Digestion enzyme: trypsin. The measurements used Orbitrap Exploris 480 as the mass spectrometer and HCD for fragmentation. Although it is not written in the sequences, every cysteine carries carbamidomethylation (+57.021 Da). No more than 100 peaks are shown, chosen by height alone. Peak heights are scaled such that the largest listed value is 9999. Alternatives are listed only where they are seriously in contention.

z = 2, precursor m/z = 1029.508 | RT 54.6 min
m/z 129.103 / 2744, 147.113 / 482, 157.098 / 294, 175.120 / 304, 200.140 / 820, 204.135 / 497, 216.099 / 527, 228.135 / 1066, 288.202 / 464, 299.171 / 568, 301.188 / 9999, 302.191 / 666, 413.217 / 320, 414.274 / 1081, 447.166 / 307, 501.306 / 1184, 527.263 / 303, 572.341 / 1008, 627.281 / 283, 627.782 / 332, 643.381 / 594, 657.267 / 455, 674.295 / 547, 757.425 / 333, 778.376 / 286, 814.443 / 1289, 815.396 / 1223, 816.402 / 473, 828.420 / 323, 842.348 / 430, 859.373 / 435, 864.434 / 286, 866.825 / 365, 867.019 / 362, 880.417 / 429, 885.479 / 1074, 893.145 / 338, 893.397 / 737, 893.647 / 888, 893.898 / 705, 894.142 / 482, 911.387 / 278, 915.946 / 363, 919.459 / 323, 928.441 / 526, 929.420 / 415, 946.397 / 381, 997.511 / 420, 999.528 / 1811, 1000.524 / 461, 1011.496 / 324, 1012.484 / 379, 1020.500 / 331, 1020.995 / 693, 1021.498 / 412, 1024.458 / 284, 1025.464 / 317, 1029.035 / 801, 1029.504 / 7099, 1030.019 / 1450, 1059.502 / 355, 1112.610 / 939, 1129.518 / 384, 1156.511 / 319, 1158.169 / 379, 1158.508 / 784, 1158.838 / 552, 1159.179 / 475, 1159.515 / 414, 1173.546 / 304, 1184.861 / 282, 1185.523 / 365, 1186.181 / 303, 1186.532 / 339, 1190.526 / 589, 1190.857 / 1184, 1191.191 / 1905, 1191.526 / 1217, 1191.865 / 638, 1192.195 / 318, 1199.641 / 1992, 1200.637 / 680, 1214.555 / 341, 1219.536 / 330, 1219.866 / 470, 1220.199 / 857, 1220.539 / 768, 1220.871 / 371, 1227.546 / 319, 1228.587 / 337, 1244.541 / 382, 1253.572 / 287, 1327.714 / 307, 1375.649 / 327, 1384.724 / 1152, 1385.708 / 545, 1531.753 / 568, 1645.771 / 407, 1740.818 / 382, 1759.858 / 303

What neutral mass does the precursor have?
2057.001 Da, i.e. (m/z − 1.00728) × 2.

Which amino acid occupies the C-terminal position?
Lysine, i.e. K.

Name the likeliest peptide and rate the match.
NLANNM[+15.9949]GQSLNAGNAASLPGK
Estimated probability: 0.99

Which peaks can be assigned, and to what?
129.103: y1-H2O
147.113: y1
200.140: a2
204.135: y2
216.099: QS internal
228.135: b2
299.171: b3
301.188: y3
302.191: y3 isotope
413.217: b4
414.274: y4
447.166: ANNM[+15.9949] internal
501.306: y5
527.263: b5
572.341: y6
643.381: y7
657.267: b6-NH3
674.295: b6
757.425: y8
814.443: y9
842.348: b8-NH3
859.373: b8
880.417: y18 2+
885.479: y10
915.946: y19 2+
946.397: b9
997.511: precursor-CH4SO 2+
999.528: y11
1000.524: y11 isotope
1020.500: precursor-H2O 2+
1020.995: precursor-NH3 2+
1021.498: precursor-NH3 2+ isotope
1029.504: precursor 2+
1059.502: b10
1112.610: y12
1156.511: b11-NH3
1173.546: b11
1199.641: y13
1200.637: y13 isotope
1227.546: b12-NH3
1327.714: y14
1384.724: y15
1531.753: y16
1645.771: y17
1740.818: b18-NH3
1759.858: y18

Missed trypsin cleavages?
It has none.

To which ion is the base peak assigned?
The ion observed at m/z 301.188 is y3. It represents the last 3 residues (PGK), charge 1+.